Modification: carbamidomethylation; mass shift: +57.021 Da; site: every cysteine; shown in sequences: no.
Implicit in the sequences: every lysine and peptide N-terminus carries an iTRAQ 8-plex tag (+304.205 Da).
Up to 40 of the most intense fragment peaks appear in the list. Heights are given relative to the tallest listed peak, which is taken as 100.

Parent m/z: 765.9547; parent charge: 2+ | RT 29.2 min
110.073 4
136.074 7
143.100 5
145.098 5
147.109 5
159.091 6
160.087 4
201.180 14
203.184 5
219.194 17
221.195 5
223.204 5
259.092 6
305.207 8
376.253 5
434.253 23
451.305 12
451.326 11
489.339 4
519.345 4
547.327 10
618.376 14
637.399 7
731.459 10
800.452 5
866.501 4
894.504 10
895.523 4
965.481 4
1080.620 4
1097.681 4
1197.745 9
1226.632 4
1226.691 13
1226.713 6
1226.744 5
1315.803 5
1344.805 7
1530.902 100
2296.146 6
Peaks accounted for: 136.074 (immonium Y), 159.091 (immonium W), 434.253 (b1), 451.326 (y1), 519.345 (a2), 618.376 (b3), 637.399 (y2), 731.459 (b4), 800.452 (y3), 1080.620 (b6), 1097.681 (y6)
Interpretation: EIALYWK (confidence 0.99)
Calculated mass: 1529.9067 Da; Intensity explained: 25%; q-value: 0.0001; Measured neutral mass: 1529.895 Da

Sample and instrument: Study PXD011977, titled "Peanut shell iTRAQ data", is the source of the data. Sample origin: Arachis hypogaea. Sample details: run type: fraction series; material: shell; extract: high-pH reversed-phase peptide fraction; itraq channels: mixed treatment conditions. Enzyme: trypsin. The spectra were recorded on TripleTOF 5600.